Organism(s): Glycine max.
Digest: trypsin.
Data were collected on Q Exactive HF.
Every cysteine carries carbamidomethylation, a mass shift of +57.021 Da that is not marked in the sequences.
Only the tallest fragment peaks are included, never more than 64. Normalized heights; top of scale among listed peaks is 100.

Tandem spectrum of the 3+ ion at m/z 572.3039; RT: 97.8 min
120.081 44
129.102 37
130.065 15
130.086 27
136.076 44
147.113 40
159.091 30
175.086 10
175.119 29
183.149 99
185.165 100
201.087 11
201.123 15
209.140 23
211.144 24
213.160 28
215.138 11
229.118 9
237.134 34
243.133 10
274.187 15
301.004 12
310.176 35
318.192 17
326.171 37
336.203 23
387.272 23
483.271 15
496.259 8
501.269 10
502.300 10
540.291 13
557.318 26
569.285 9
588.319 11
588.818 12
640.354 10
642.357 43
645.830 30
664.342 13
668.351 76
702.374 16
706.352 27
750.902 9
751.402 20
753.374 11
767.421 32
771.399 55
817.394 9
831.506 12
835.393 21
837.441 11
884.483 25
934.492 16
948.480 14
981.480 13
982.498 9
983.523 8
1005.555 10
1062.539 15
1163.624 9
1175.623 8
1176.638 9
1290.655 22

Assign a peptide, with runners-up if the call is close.
* HVVFGQVLEGM(+15.99)DIVR, probability 99%

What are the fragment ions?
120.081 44 immonium F
129.102 37 unassigned
130.065 15 unassigned
130.086 27 unassigned
136.076 44 unassigned
147.113 40 unassigned
159.091 30 unassigned
175.086 10 unassigned
175.119 29 y1+
183.149 99 unassigned
185.165 100 unassigned
201.087 11 unassigned
201.123 15 unassigned
209.140 23 a2+
211.144 24 unassigned
213.160 28 unassigned
215.138 11 unassigned
229.118 9 unassigned
237.134 34 b2+
243.133 10 unassigned
274.187 15 y2+
301.004 12 unassigned
310.176 35 unassigned
318.192 17 b3-H2O+
326.171 37 unassigned
336.203 23 b3+
387.272 23 y3+
483.271 15 b4+
496.259 8 unassigned
501.269 10 unassigned
502.300 10 y4+
540.291 13 b5+
557.318 26 unassigned
569.285 9 unassigned
588.319 11 unassigned
588.818 12 unassigned
640.354 10 a6+
642.357 43 y6-CH4SO+
645.830 30 unassigned
664.342 13 unassigned
668.351 76 b6+
702.374 16 unassigned
706.352 27 y6+
750.902 9 unassigned
751.402 20 unassigned
753.374 11 unassigned
767.421 32 b7+
771.399 55 y7-CH4SO+
817.394 9 y7-H2O+
831.506 12 unassigned
835.393 21 y7+
837.441 11 unassigned
884.483 25 y8-CH4SO+
934.492 16 unassigned
948.480 14 y8+
981.480 13 unassigned
982.498 9 unassigned
983.523 8 unassigned
1005.555 10 unassigned
1062.539 15 unassigned
1163.624 9 unassigned
1175.623 8 unassigned
1176.638 9 unassigned
1290.655 22 unassigned
Probably co-isolated: LVPIDLQNRPAWYK (3+, m/z 571.65): y1+ 147.113, b2+ 213.160, y2+ 310.176, y3+ 496.259, y5+ 664.342, y7+ 934.492, y10+ 1290.655